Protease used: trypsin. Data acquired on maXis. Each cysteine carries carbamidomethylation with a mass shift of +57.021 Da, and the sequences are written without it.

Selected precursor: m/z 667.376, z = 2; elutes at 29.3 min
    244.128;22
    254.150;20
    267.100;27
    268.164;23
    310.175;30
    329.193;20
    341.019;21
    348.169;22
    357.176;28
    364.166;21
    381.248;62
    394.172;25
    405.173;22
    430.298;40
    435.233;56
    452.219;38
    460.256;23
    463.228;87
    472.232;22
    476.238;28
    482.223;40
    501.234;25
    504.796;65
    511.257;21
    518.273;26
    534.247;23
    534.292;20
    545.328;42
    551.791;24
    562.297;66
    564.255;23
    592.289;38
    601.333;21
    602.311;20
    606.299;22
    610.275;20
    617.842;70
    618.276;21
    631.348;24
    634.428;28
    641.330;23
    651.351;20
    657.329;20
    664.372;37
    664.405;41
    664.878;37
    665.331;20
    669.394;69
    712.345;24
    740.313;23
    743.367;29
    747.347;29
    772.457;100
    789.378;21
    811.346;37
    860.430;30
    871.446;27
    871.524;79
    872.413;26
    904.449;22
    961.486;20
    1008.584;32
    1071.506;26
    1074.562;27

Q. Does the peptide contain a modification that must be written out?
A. Yes. The peptide carries the following: deamidation on N8.

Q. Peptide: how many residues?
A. Number of residues: 12.

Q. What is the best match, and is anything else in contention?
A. VPEHVVQN[Deamidated]GIIK
Estimated probability: 99%

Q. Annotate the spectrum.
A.
y4 430.30
a4 435.23
b4 463.23
b9-H2O²⁺ 472.23
y9²⁺ 504.80
y5 545.33
b5 562.30
y11²⁺ 617.84
y7 772.46
y8 871.52
b8 904.45
b9 961.49
y9 1008.58
b10 1074.56

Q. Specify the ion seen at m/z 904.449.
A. That peak, m/z 904.449, is b8: the first 8 residues (VPEHVVQN), charge 1+.